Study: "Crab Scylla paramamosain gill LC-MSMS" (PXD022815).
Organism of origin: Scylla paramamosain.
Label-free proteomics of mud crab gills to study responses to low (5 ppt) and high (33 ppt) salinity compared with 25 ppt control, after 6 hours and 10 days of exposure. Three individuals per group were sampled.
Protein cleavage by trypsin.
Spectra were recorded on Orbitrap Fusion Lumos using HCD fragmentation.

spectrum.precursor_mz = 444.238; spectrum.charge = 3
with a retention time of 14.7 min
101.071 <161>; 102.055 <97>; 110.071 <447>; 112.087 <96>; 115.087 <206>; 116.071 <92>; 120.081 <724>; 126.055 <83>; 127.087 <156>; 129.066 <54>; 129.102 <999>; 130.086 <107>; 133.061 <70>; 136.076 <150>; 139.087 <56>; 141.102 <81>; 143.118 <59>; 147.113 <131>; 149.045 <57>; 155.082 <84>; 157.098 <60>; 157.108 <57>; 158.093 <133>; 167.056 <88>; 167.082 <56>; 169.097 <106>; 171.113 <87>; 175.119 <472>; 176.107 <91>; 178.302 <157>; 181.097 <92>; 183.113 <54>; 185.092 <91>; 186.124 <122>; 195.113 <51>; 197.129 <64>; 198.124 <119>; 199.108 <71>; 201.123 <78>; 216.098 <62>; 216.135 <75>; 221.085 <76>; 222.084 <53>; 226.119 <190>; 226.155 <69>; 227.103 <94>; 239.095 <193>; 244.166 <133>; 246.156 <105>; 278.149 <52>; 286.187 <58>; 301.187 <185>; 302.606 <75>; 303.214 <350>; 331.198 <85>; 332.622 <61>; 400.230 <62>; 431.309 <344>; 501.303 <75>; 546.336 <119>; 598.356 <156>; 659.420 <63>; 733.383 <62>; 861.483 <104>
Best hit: [Acetyl]-TTPQSDLDKRK
How sure: secure, 99%
Mods: acetylation on the N-terminus | Theoretical neutral mass: 1329.6888 Da | Share of listed intensity explained: 31% | Cleavages seen: 6 of 10 | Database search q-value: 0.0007 | Stretches of unproven order: T1-Q4, S5-D6
Peak annotations:
129.102,y1-18
303.214,y2
431.309,y3
101.071,Q immonium
147.113,y1
546.336,y4
130.086,y1-17
861.483,y7
112.087,R-17 immonium
227.103,b2-18
116.071,a1
659.420,y5
286.187,y2-17